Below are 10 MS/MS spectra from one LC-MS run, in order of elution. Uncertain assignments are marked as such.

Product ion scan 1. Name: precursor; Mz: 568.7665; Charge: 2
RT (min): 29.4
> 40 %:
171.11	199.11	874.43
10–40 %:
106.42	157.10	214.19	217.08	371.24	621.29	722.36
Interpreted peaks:
y5	621.29
y6	722.36
b2	199.11
y3-CH4SO	371.24
y8-CH4SO	874.43
a2	171.11
int SE	217.08
Possible identities:
1. TPSETADLM(+15.99)R, probable, 90%
PTMs: oxidation on M9
Mass error: +0.4 ppm

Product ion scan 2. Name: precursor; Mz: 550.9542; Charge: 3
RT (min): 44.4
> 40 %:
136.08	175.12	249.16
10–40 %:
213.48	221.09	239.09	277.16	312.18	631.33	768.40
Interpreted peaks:
y1	175.12
y2	312.18
y5	631.33
y6	768.40
b2	277.16
a2	249.16
imm. Y	136.08
Possible identities:
1. IYLLGADHHGYVHR, probable, 90%
PTMs: none
Mass error: -1.1 ppm

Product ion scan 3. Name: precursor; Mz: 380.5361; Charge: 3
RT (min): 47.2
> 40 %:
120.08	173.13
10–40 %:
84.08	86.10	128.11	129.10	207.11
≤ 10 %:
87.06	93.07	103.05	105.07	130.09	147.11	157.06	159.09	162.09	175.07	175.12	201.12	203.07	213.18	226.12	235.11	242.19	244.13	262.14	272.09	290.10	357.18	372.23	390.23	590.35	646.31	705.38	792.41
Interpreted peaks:
y1	147.11
y2	262.14
y3	390.23
y5	590.35
y6	705.38
y7	792.41
b2	201.12
y1-H2O	129.10
y1-NH3	130.09
y2-H2O	244.13
y3-H2O	372.23
a2	173.13
int SD-CO	175.07
int SD	203.07
int FS-CO	207.11
int FS	235.11
int IK	242.19
int SDS-H2O	272.09
int SDS	290.10
imm. K-NH3	84.08
imm. L/I	86.10
imm. F	120.08
Possible identities:
1. SIFSDSIKDK, probable, 95%
PTMs: none
Mass error: -0.5 ppm

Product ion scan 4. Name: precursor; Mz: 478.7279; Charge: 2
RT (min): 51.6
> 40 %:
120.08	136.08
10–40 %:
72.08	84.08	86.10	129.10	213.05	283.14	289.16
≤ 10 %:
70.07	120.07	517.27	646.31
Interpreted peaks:
y3	289.16
y5	517.27
y6	646.31
a2	283.14
imm. L/I	86.10
imm. F	120.08
imm. Y	136.08
Possible identities:
1. FYELDGGR, probable, 90%
PTMs: none
Mass error: +1.4 ppm

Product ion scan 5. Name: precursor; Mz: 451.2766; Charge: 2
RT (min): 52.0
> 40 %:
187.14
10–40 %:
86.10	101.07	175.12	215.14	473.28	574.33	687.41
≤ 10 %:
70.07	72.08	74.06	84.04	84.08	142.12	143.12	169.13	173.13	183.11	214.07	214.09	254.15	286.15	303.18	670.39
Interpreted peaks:
y1	175.12
y2	303.18
y4	473.28
y5	574.33
y6	687.41
b2	215.14
y2-NH3	286.15
y6-NH3	670.39
a1	74.06
a2	187.14
imm. Q-NH3	84.04
imm. L/I	86.10
imm. Q	101.07
Possible identities:
1. TLLTGIQR, confident, 99%
PTMs: none
Mass error: -0.7 ppm

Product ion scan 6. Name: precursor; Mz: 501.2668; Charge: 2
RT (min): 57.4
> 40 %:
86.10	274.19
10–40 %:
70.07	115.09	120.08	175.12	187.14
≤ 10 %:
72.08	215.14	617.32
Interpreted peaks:
y1	175.12
y2	274.19
y5	617.32
a2	115.09
imm. V	72.08
imm. L/I	86.10
Possible identities:
1. AALELDDVR, probable, 90%
PTMs: none
Mass error: +0.1 ppm

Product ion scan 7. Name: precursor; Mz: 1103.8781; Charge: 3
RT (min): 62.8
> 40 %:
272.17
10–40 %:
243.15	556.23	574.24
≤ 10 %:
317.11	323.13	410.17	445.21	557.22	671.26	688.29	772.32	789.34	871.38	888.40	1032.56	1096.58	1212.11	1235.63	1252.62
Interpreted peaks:
y2	272.17
y20²⁺	1032.56
y21²⁺	1096.58
b3	317.11
b4	445.21
b5	574.24
b6	688.29
b7	789.34
b8	888.40
y11-NH3	1235.63
y24-NH3²⁺	1252.62
b5-H2O	556.23
b5-NH3	557.22
b6-NH3	671.26
b7-NH3	772.32
b8-NH3	871.38
int NK	243.15
Possible identities:
1. SDNKENTVTEQPVAAATTEAPAEVVAEREPR, probable, 90%
PTMs: none
Mass error: +0.1 ppm

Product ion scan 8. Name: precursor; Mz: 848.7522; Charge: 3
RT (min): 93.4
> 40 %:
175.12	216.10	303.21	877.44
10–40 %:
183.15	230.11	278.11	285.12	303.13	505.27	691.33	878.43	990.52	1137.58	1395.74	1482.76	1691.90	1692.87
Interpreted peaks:
y1	175.12
y2	303.21
y4	505.27
y6	691.33
y8	877.44
y9	990.52
y10	1137.58
y16	1691.90
b2	216.10
b3	303.13
b3-H2O	285.12
int SAA	230.11
int YGG	278.11
Possible identities:
1. SQSAAYGGMPLSGTVFISVADSDKR, probable, 90%
PTMs: none
Mass error: +0.9 ppm

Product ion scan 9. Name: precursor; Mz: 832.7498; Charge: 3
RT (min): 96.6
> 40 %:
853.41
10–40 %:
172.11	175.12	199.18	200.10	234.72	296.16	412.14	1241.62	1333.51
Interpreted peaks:
y1	175.12
y7	853.41
y11	1241.62
b2	200.10
b3-NH3	296.16
a2	172.11
Possible identities:
1. QALEAAGVEASDLAAFVPHQANMR, possible, 60%

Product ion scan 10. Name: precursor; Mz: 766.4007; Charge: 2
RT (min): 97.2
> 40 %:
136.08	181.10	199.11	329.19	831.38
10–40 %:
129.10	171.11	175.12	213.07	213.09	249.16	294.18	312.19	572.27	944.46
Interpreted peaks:
y1	175.12
y3	329.19
y6	572.27
y9	831.38
y10	944.46
a2	249.16
int LG	171.11
int PT-H2O	181.10
int PT	199.11
imm. Y	136.08
Possible identities:
1. YLPTLLGMAGADGPR, probable, 90%
PTMs: none
Mass error: +0.3 ppm

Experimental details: Sample: Microbacterium sp. LEw-1055. Shotgun proteomics of the bacterium Microbacterium lemovicicum Viu22 exposed to 10 µM uranyl nitrate versus an untreated control, sampled at 30 min, 4 h and 24 h. Proteins were identified against a database derived from the strain's complete genome. Recorded for this sample: strain: Viu22. Digest: trypsin. The instrument was Q Exactive HF.